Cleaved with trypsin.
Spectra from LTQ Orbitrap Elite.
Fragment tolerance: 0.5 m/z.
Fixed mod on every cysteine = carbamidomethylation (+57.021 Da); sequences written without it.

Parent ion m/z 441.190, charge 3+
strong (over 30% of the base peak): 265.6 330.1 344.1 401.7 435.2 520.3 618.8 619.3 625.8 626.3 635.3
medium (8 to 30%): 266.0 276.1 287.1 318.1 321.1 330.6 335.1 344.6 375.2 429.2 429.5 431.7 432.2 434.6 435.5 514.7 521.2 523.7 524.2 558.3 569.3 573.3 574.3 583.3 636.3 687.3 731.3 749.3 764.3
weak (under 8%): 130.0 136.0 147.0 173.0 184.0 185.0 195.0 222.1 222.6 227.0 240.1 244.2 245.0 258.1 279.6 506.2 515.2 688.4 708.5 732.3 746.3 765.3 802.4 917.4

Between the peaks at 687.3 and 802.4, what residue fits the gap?
A residue mass of 115.0, that of aspartate (D), matches the observed gap of 115.1.

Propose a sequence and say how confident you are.
SGHYLEDDEEK
Certainty: 99%

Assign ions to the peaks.
147.0 (y1), 276.1 (y2), 520.3 (y4), 635.3 (y5), 318.1 (y5^2+), 764.3 (y6), 558.3 (b5), 279.6 (b5^2+), 687.3 (b6), 344.1 (b6^2+), 802.4 (b7), 401.7 (b7^2+), 917.4 (b8), 523.7 (b9^2+), 258.1 (y2-H2O), 746.3 (y6-H2O), 335.1 (b6-H2O^2+), 514.7 (b9-H2O^2+), 435.2 (p-H2O^3+), 136.0 (immonium Y), 521.2 (y4 iso1), 636.3 (y5 iso1), 688.4 (b6 iso1), 765.3 (y6 iso1)

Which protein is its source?
Sulfur reduction protein DsrE (BAE27_03035, A0A1E7YPU0), residues 2 to 12.